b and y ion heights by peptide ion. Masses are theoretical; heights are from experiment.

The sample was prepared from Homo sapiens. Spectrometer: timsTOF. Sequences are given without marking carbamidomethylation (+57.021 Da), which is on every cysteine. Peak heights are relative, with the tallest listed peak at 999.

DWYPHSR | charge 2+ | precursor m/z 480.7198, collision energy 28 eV
262.15	95 y2
302.11	353 b2
399.21	176 y3
465.18	51 b3
496.26	999 y4
562.23	75 b4
659.33	479 y5
699.29	98 b5
786.32	68 b6

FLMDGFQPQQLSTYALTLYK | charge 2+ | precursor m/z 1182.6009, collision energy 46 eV
310.18	795 y2
423.26	999 y3
507.23	632 b4
524.31	948 y4
637.39	805 y5
708.43	530 y6
711.32	296 b6
839.38	826 b7
1059.57	520 y9
1064.49	418 b9
1305.63	296 b11

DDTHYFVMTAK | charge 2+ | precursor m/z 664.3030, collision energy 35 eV
218.15	785 y2
319.20	376 y3
450.24	538 y4
469.17	572 b4
549.31	563 y5
632.23	914 b5
696.37	999 y6
779.30	410 b6
859.44	675 y7
878.37	819 b7
996.50	675 y8
1009.41	265 b8
1097.54	367 y9
1181.49	478 b10

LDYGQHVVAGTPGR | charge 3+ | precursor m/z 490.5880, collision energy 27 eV
229.12	317 b2
407.20	200 b7^2
447.25	386 y9^2
487.26	909 y5
492.25	255 b9^2
539.79	544 y11^2
558.30	586 y6
619.81	792 b12^2
648.32	937 b13^2
657.37	448 y7
678.84	999 y13^2
714.32	503 b6
756.44	489 y8
893.50	593 y9